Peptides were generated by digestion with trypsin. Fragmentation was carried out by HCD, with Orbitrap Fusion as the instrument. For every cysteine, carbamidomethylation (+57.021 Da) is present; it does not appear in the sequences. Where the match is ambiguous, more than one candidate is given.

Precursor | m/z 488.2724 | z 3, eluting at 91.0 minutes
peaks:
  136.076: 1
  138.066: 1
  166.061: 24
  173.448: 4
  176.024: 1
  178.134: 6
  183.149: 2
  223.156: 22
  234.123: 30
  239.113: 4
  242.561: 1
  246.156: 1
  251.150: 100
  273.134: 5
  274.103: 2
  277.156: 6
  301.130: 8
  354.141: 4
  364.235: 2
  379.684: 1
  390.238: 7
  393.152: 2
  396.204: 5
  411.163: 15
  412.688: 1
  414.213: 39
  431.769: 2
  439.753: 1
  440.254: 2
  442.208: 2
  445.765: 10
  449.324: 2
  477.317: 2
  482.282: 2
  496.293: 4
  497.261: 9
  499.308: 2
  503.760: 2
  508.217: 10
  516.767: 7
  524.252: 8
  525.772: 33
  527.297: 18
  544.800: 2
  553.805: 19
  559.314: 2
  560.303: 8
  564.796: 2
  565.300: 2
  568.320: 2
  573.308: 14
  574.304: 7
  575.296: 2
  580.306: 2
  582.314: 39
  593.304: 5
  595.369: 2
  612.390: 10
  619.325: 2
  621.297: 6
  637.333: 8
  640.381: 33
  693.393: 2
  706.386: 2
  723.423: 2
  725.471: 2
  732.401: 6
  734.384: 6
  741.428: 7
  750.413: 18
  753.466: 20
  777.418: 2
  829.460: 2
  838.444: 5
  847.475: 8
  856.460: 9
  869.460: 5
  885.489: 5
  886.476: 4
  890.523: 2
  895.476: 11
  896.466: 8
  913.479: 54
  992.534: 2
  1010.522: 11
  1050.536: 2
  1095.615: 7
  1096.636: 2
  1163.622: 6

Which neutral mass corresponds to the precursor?
That works out to 1461.795 Da: (m/z − 1.00728) × 3.

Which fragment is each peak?
251.15 -> b2; 414.21 -> b3; 527.30 -> b4; 640.38 -> b5; 753.47 -> b6; 890.52 -> b7; 445.77 -> b7^2; 496.29 -> b8^2; 553.81 -> b9^2; 1163.62 -> b10; 582.31 -> b10^2; 396.20 -> b3-H2O; 544.80 -> b9-H2O^2; 573.31 -> b10-H2O^2; 223.16 -> a2; 612.39 -> a5; 725.47 -> a6; 239.11 -> HT internal; 273.13 -> HY-CO internal; 274.10 -> TDG internal; 277.16 -> YL internal; 301.13 -> HY internal; 354.14 -> HTD internal; 364.24 -> LLH internal; 390.24 -> YLL internal; 411.16 -> HTDG internal; 477.32 -> LLLH internal; 136.08 -> imm. Y

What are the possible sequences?
LHYLLLHTDGPLA, 99%

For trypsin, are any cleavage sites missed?
None were missed.